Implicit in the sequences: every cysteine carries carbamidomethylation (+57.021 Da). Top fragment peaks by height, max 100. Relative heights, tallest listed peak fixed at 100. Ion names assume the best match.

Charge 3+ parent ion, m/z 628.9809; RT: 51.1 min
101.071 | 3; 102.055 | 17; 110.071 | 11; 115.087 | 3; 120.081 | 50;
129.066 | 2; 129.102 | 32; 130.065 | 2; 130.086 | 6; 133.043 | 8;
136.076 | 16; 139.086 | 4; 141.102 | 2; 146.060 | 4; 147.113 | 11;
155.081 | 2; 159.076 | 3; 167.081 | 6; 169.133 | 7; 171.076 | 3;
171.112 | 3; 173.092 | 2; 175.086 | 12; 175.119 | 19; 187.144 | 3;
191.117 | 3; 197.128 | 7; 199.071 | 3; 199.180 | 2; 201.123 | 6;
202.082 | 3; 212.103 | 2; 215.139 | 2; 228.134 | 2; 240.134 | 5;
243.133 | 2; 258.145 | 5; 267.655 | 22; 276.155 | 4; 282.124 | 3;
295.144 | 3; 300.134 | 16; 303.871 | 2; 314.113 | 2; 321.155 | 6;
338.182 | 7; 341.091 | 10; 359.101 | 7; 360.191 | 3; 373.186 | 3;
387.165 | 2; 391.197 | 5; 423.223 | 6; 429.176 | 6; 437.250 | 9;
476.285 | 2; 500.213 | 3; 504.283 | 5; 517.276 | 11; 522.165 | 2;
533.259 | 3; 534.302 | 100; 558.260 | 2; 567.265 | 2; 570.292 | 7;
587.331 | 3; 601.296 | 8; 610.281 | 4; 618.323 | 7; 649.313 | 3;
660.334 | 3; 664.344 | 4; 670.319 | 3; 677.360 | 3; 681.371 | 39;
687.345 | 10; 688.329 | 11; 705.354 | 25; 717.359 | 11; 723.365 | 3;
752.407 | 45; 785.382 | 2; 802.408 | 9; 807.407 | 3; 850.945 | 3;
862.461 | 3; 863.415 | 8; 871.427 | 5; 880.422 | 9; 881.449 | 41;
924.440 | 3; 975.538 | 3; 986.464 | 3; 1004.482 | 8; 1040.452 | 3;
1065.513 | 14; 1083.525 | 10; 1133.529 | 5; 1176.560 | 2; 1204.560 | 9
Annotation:
y1 +R: 175.119
y2 +Y: 338.182
y3 +V: 437.250
y4 +P: 534.302
y4++: 267.655
y5 +F: 681.371
y6 +A: 752.407
y7 +E: 881.449
y8 +W(ox): 1083.525
b3 +KFD: 391.197
b4 +L: 504.283
b5 +N: 618.323
b6 +S: 705.354
b7 +P: 802.408
b8 +W(ox): 1004.482
b9 +E: 1133.529
b9++: 567.265
b10 +A: 1204.560
y2-NH3: 321.155
y4-NH3: 517.276
y5-NH3: 664.344
y8-H2O: 1065.513
y8-H2O++: 533.259
b3-H2O: 373.186
b5-NH3: 601.296
b6-H2O: 687.345
b6-NH3: 688.329
b7-NH3: 785.382
b8-H2O: 986.464
b9-H2O++: 558.260
a4: 476.285
a6: 677.360
a10: 1176.560
int(PV-CO): 169.133
int(PV): 197.128
int(NS): 202.082
int(LN): 228.134
int(PW(ox)): 300.134
int(PVY): 360.191
int(SPW(ox)): 387.165
int(PW(ox)E): 429.176
int(PW(ox)EA): 500.213
imm. E: 102.055
imm. F: 120.081
imm. Y: 136.076
Sequences that fit: {"KFDLNSPW(ox)EAFPVYR": "90%"}
Elemental formula: C90H125N21O24
Theoretical neutral mass: 1883.9206 Da
Explained intensity: 68%
Backbone bonds with an ion: 12 of 14
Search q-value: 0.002
Protein's organism: Homo sapiens
Precursor neutral mass: 1883.921 Da
Order not fixed by the main ion series: K1-D3

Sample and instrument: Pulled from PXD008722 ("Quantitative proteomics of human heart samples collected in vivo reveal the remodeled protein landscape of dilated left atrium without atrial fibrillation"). Derived from Homo sapiens. Digestion protease: trypsin. The spectra come from Q Exactive, and fragmentation was by HCD.